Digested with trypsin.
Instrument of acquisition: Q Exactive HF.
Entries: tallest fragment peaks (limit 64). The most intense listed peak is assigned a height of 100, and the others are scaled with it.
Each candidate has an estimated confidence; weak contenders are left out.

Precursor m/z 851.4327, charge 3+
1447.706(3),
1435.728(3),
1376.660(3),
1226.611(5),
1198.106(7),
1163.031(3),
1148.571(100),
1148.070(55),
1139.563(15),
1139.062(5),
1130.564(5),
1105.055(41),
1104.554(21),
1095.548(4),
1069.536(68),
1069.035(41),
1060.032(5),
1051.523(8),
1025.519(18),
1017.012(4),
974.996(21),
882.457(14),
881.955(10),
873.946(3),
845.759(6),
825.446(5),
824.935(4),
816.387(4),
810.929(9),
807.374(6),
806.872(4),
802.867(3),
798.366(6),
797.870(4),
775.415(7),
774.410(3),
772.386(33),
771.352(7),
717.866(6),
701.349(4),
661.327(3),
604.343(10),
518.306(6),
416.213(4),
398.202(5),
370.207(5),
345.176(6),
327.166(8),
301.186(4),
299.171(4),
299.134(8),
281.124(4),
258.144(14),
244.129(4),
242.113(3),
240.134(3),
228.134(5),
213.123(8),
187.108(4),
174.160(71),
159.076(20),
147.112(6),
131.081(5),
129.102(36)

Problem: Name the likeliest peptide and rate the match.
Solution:
1. TGVSASTWNTIITRESNWNSTVK [99%]

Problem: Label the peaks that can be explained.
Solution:
- y1+ +K, 147.112
- y11++, 661.327
- y12++ +I, 717.866
- y13++ +I, 774.410
- y14++ +T, 824.935
- y15++ +N, 881.955
- y16++ +W, 974.996
- y17++ +T, 1025.519
- y18++ +S, 1069.035
- y19++ +A, 1104.554
- y20++ +S, 1148.070
- b2+ +TG, 159.076
- b3+ +V, 258.144
- b4+ +S, 345.176
- b5+ +A, 416.213
- y1-H2O+, 129.102
- y17-NH3++, 1017.012
- y19-H2O++, 1095.548
- y20-H2O++, 1139.062
- y20-NH3++, 1139.563
- b3-H2O+, 240.134
- b4-H2O+, 327.166
- b5-H2O+, 398.202
- a2+, 131.081
- prec-NH3+++, 845.759
- int. GVS, 244.129
- y15++ iso1, 882.457
- y18++ iso1, 1069.536
- y19++ iso1, 1105.055
- y20++ iso1, 1148.571

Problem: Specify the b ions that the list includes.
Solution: b2, b3, b4 and b5.